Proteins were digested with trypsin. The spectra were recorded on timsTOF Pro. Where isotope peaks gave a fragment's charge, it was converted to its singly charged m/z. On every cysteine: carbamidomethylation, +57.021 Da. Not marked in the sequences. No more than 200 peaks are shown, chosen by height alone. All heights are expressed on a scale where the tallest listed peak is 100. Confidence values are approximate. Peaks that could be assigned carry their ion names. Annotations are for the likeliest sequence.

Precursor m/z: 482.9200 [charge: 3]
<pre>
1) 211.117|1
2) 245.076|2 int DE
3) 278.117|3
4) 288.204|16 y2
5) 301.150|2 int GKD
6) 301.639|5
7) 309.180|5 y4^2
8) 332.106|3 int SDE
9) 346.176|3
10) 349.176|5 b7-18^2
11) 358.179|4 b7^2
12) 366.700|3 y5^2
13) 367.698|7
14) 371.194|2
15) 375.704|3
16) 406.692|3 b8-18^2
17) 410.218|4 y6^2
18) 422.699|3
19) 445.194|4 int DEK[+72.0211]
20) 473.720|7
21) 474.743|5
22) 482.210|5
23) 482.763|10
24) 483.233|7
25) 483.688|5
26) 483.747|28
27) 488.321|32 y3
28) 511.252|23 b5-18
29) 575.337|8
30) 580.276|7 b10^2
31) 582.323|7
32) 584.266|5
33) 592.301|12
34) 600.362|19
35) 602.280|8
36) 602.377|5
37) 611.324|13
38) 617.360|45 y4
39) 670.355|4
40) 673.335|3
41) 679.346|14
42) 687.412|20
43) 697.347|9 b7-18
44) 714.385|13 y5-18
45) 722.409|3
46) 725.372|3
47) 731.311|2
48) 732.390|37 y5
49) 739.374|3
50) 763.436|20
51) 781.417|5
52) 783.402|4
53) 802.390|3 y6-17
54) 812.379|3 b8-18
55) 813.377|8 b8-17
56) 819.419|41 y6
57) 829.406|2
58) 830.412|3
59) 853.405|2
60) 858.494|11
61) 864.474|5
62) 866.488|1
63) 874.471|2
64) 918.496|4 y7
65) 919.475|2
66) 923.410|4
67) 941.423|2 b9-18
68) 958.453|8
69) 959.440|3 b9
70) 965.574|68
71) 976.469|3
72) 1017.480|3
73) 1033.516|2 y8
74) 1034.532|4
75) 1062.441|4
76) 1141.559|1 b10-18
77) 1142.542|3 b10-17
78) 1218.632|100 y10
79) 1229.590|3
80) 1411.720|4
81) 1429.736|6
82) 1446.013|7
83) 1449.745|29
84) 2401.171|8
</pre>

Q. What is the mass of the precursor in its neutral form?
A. Applying (m/z − 1.00728) × 3 yields 1445.738 Da.

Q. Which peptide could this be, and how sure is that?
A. EVGKDVSDEK[+72.0211]LR
Estimated confidence: 90%

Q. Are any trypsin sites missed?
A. The missed-cleavage count is 1, with no cut after K4.

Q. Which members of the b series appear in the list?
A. b7, b9 and b10.

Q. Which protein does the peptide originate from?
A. Citrate synthase, mitochondrial (Cs, Q9CZU6), residues 318 to 329.